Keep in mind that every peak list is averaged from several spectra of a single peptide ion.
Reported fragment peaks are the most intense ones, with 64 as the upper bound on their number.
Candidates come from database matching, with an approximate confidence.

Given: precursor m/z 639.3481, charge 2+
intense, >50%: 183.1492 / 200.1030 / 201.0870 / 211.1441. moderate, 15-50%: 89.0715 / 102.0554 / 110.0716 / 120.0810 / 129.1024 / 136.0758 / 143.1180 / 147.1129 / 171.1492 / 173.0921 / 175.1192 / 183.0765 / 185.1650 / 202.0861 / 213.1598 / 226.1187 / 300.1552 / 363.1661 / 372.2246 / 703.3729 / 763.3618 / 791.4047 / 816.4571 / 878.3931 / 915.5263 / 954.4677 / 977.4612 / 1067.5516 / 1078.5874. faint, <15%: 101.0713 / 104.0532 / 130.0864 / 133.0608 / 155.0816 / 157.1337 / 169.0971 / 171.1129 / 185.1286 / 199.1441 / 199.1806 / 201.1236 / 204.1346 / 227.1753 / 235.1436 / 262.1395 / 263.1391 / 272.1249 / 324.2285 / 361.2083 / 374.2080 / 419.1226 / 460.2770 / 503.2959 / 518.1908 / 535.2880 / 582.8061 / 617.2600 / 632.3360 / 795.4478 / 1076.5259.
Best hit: IPLYGAQYPQK (99%)
Formula: C61H92N14O16
Calculated mass: 1276.6816 Da
Share of listed intensity explained: 32%
Bond coverage: 7 of 10
Protein's organism: Escherichia coli
Order taken from the database: G5-Q7, P9-Q10
Peak annotations: imm Q 101.0713; y1-H2O 129.1024; y1-NH3 130.0864; imm Y 136.0758; y1 147.1129; a2 183.1492; b2 211.1441; b3 324.2285; internal AQY 363.1661; y3 372.2246; internal PLY 374.2080; y4 535.2880; y10++ 582.8061; y7 791.4047; y8 954.4677; y9 1067.5516

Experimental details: Organism: Escherichia coli. Frag. method: HCD.